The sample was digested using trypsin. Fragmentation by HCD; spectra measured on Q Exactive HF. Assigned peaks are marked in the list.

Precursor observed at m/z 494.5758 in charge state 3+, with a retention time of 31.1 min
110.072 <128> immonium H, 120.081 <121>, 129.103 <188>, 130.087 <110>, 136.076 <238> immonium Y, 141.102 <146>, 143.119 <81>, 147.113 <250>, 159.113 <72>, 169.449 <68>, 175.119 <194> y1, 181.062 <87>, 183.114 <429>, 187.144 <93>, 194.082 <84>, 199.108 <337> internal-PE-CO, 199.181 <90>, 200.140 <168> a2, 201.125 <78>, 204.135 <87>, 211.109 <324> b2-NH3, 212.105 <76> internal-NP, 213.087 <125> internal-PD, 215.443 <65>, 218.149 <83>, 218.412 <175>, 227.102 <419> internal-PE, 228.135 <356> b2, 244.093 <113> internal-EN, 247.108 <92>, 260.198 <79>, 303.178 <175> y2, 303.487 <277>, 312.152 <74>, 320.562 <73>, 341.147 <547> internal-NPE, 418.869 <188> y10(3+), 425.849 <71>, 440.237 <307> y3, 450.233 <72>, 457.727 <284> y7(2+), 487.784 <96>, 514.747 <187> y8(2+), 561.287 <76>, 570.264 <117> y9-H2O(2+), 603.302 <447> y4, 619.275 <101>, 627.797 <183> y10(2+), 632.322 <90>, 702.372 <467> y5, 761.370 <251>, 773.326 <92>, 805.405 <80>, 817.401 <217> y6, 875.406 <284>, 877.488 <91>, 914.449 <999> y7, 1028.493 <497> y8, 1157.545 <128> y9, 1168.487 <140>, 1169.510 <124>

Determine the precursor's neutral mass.
From (m/z − 1.00728) × 3 we get 1480.706 Da.

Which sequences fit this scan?
1) LNPENPDVYHQR | high